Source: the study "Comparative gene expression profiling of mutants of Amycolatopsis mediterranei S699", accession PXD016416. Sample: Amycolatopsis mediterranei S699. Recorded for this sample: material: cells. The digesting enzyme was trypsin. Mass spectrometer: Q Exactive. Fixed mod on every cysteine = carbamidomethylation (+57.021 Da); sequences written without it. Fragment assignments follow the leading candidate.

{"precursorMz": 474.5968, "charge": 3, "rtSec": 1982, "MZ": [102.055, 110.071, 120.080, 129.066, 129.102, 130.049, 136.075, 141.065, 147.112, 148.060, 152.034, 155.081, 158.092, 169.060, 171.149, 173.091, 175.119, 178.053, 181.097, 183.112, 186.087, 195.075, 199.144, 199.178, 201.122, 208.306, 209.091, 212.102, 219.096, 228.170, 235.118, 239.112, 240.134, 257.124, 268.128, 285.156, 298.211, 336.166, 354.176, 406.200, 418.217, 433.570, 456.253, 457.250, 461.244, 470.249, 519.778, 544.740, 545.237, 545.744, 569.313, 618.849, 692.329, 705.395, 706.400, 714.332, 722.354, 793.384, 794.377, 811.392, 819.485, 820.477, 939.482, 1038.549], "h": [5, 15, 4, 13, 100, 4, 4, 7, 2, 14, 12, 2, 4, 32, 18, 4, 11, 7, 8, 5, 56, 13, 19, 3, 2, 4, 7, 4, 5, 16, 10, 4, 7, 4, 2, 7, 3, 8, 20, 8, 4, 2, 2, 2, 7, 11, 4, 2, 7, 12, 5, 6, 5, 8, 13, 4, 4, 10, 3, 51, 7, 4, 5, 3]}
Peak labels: 257.124 (y2) | 129.066 (y2^2) | 354.176 (y3) | 714.332 (y7) | 811.392 (y8) | 406.200 (y8^2) | 939.482 (y9) | 470.249 (y9^2) | 1038.549 (y10) | 519.778 (y10^2) | 569.313 (y11^2) | 618.849 (y12^2) | 186.087 (b2) | 285.156 (b3) | 102.055 (y1-18) | 239.112 (y2-18) | 336.166 (y3-18) | 793.384 (y8-18) | 461.244 (y9-18^2) | 169.060 (b2-17) | 268.128 (b3-17) | 158.092 (a2) | 155.081 (PG internal) | 171.149 (VV-28 internal) | 199.144 (VV internal) | 228.170 (VK internal) | 235.118 (PH internal) | 298.211 (VVV internal) | 110.071 (H immonium)
Peptide call: GQVVVKPGTTTPHT (firm, 99%)
Modified residues: none
Chemical formula: C62H104N18O20
Monoisotopic mass: 1420.7674 Da
Precursor error: +0.8 ppm
Intensity explained: 54%
Bonds covered: 8 of 13
Source protein: Elongation factor Tu (tuf, A0A9R0NR97)
Taxon: Amycolatopsis mediterranei